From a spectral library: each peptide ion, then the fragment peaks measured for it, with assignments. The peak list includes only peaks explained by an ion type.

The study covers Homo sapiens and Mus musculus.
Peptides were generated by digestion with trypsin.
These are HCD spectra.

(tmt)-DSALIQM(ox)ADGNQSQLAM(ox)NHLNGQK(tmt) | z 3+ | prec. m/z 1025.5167
(110.0708 8) <Imm-H>
(216.0978 6) <QS internal>
(230.1696 50) <tag ion>
(345.1976 18) <b1>
(376.2747 28) <y1>
(404.2326 6) <a2>
(432.2281 8) <b2>
(463.2734 6) <y6(2+)>
(475.2676 8) <a3>
(485.2498 7) <b3-H2O>
(503.2657 52) <b3>
(561.3550 35) <y3>
(588.3533 13) <a4>
(616.3499 100) <b4>
(629.3292 6) <y9(2+)>
(658.3729 7) <y4-NH3>
(675.3975 54) <y4>
(729.4326 64) <b5>
(788.4803 33) <y5>
(829.4999 7) <a6>
(857.4902 40) <b6>
(925.5367 17) <y6>
(1022.5526 8) <y7-NH3>
(1039.5826 11) <y7>
(1193.6534 14) <y9-CH4SO>
(1257.6440 8) <y9>
Probability: 99%

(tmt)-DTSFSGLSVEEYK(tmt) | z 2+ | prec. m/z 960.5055
(230.1698 100) <tag ion>
(345.1968 55) <b1>
(376.2754 42) <y1>
(418.2497 12) <a2>
(446.2441 16) <b2>
(505.2815 8) <a3>
(533.2762 26) <b3>
(539.3384 29) <y2>
(652.3484 12) <a4>
(668.3813 17) <y3>
(680.3442 13) <b4>
(767.3754 12) <b5>
(797.4218 14) <y4>
(824.3980 16) <b6>
(909.4846 8) <a7>
(937.4796 13) <b7>
(951.9968 13) <precursor-NH3(2+)>
(983.5200 11) <y6>
(1006.4996 7) <b8-H2O>
(1024.5132 11) <b8>
(1025.5120 13) <b8 M+1>
Probability: 99%

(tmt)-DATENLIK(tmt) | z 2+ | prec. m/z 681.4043
(230.1700 100) <tag ion>
(345.1987 31) <b1>
(376.2776 58) <y1>
(388.2410 11) <a2>
(416.2357 18) <b2>
(489.3634 17) <y2>
(517.2857 11) <b3>
(602.4479 9) <y3>
(618.3323 7) <a4>
(646.3325 17) <b4>
(672.9014 7) <precursor-NH3(2+)>
(716.4955 9) <y4>
(760.3751 34) <b5>
(873.4595 24) <b6>
(946.5897 7) <y6>
(986.5449 10) <b7>
(1017.6102 5) <y7>
Probability: 99%

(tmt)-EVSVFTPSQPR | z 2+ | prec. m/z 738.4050
(120.0806 9) <Imm-F>
(158.0919 7) <y1-NH3>
(175.1187 18) <y1>
(230.1699 100) <tag ion>
(255.1449 47) <y2-NH3>
(272.1717 29) <y2>
(295.1400 15) <PSQ-H2O internal>
(313.1505 17) <PSQ internal>
(331.2179 38) <a1>
(359.2127 88) <b1>
(430.2864 14) <a2>
(458.2810 31) <b2>
(545.3132 41) <b3>
(567.2888 13) <y5-NH3>
(584.3156 26) <y5>
(616.3856 15) <a4>
(626.3701 11) <b4-H2O>
(644.3810 46) <b4>
(685.3625 14) <y6>
(729.4004 11) <precursor-H2O(2+)>
(791.4487 48) <b5>
(832.4308 23) <y7>
(864.5018 7) <a6>
(874.4847 11) <b6-H2O>
(892.4948 33) <b6>
(931.4979 12) <y8>
(1018.5297 34) <y9>
(1076.5856 8) <b8>
(1117.5964 29) <y10>
Probability: 99%